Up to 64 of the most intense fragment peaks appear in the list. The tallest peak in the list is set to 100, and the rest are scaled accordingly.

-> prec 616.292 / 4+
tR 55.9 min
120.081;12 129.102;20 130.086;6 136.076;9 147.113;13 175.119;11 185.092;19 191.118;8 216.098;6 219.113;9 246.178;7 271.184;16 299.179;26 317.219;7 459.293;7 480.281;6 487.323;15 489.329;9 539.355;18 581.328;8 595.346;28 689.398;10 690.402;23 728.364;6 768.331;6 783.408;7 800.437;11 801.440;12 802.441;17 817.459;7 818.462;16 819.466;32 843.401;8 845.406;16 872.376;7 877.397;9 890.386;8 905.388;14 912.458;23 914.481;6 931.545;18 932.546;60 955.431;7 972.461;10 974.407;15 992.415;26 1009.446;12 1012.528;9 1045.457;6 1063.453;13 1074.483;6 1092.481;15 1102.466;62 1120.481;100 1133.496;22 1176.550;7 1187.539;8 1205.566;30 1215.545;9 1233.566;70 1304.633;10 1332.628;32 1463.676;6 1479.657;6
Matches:
1. [Carbamidomethyl]-TEHTQNHSQIVM[Oxidation]AEAMTYAVK, 50%
2. TEH[Carbamidomethyl]TQNHSQIVM[Oxidation]AEAMTYAVK, 15%
3. another sequence or form, 35%
Too few site-determining ions to place the modification firmly.
Peak labels (first sequence): 129.102 y1-H2O; 130.086 y1-NH3; 136.076 imm. Y; 147.113 y1; 216.098 int SQ; 246.178 y2; 317.219 y3; 480.281 y4; 581.328 y5; 768.331 b6; 783.408 y7; 877.397 a7; 905.388 b7; 912.458 y8; 974.407 b8-H2O; 992.415 b8; 1092.481 a9; 1102.466 b9-H2O; 1120.481 b9; 1205.566 a10; 1215.545 b10-H2O; 1233.566 b10; 1304.633 a11; 1332.628 b11; 1479.657 b12

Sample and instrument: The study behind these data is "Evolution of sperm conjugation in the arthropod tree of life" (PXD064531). Recorded for this sample: organism: Cuerna striata; material: spermatostyles (pooled from several males); extract: SDS-PAGE gel slice, in-gel tryptic digest; fraction: gel slice 3. Digestion: trypsin. MS/MS acquired on Orbitrap Fusion Lumos.